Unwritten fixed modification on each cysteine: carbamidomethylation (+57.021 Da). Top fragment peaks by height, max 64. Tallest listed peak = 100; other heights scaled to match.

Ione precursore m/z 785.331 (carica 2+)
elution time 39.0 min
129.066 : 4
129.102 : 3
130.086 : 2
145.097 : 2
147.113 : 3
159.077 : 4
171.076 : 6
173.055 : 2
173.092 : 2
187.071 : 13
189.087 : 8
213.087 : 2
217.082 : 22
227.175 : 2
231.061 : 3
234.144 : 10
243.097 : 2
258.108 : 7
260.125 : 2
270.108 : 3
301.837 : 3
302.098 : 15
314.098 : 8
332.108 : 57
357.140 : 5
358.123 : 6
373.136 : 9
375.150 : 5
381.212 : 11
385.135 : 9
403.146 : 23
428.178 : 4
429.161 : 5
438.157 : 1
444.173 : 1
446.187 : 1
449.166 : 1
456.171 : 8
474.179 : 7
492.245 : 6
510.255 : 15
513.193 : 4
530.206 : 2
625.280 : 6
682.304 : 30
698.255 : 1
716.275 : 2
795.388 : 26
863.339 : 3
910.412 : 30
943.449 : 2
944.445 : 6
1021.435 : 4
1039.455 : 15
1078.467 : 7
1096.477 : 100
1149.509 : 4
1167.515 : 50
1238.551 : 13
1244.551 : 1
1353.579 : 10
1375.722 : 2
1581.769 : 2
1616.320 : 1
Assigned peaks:
* 129.066 = int(AG)
* 129.102 = y1-18
* 130.086 = y1-17
* 147.113 = y1
* 159.077 = int(DA-28)
* 173.055 = int(GD)
* 187.071 = int(DA)
* 189.087 = a2
* 217.082 = b2
* 231.061 = int(DD)
* 234.144 = y2
* 258.108 = int(DAA)
* 302.098 = int(DDA)
* 314.098 = b3-18
* 332.108 = b3
* 373.136 = int(DDAA)
* 375.150 = a4
* 381.212 = y3
* 385.135 = b4-18
* 403.146 = b4
* 446.187 = a5
* 449.166 = int(GDEF)
* 456.171 = b5-18
* 474.179 = b5
* 492.245 = y4-18
* 510.255 = y4
* 513.193 = b6-18
* 625.280 = y5
* 682.304 = y6
* 795.388 = y7
* 910.412 = y8
* 1039.455 = y9
* 1078.467 = y10-18
* 1096.477 = y10
* 1149.509 = y11-18
* 1167.515 = y11
* 1238.551 = y12
* 1353.579 = y13
Rank 1: TDDAAGEDLGDEFSK
Estimated probability: 99%
Modifications: none
Chemical formula: C64H96N16O30
Backbone bonds with an ion: 13 of 14
Source protein: Large ribosomal subunit protein mL54 (SMACR_02826, A0A8S9A3L6)
Location: 121-135
Taxon: Sordaria macrospora
Precursor neutral mass: 1568.647 Da
Order not shown by the fragments: T1-D2

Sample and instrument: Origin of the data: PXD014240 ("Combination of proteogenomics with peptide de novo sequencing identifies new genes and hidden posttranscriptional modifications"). The sample was prepared from Sordaria macrospora. Peptides were generated by digestion with trypsin.